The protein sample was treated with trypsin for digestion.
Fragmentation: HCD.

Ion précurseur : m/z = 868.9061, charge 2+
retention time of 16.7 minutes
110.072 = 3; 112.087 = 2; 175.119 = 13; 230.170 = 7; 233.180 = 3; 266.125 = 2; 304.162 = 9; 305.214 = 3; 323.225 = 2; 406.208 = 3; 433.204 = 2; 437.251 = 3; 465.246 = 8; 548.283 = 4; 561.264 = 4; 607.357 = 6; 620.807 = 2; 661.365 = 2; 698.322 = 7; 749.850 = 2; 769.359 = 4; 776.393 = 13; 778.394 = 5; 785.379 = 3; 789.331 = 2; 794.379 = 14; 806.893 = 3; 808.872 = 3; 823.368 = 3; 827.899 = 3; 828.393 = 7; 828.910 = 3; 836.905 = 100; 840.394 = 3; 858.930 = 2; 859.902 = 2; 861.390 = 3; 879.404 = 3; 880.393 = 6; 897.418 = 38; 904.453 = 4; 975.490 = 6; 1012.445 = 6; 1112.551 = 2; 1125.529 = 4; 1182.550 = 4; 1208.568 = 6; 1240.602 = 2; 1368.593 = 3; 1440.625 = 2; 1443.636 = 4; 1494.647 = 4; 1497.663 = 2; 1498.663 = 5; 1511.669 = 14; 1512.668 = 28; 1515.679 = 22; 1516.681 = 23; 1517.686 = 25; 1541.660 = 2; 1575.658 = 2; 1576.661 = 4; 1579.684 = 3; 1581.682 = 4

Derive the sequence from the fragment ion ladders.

For the precursor at m/z 868.9061 in charge state 2+, the neutral mass is 1735.798 Da.

Take water plus a proton (19.018) as the start and read the y series from the C-terminus:
y1 175.119: +156.101 = R
y2 304.162: +129.043 = E
y3 433.204: +129.042 = E
y4 561.264: +128.060 = Q
y5 698.322: +137.058 = H
y6 769.359: +71.037 = A
y7 897.418: +128.059 = Q
y8 1012.445: +115.027 = D
y9 1125.529: +113.084 = L/I
From the final y ion to the whole peptide (MH+): 611.28 = a mass that would fit C(+57.02) + M(+15.99), after taking off the terminal +304.21

Beginning at a proton (1.007), read the b ions from the N-terminus:
b1 465.246: +464.239 = C(+57.02) with the terminal +304.21
b ion 840.394: +375.148 = a gap, not read here

The complement of y 1125.529 lies 147.04 from b 465.246: M(+15.99)

The match is the peptide (+304.21)-C(+57.02)M(+15.99)IDQAHQEER. Its calculated mass is 1735.794 Da. Note that the steps do not separate L from I.

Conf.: almost certain, 99%
Ions assigned:
110.072: H immonium
112.087: R-17 immonium
175.119: y1
304.162: y2
305.214: cleaved tag
433.204: y3
437.251: a1
465.246: b1
548.283: b2-64
561.264: y4
661.365: b3-64
698.322: y5
769.359: y6
776.393: b4-64
836.905: prec-64^2
840.394: b4
859.902: prec-18^2
879.404: y7-18
880.393: y7-17
897.418: y7
904.453: b5-64
975.490: b6-64
1012.445: y8
1112.551: b7-64
1125.529: y9
1208.568: y10-64
1240.602: b8-64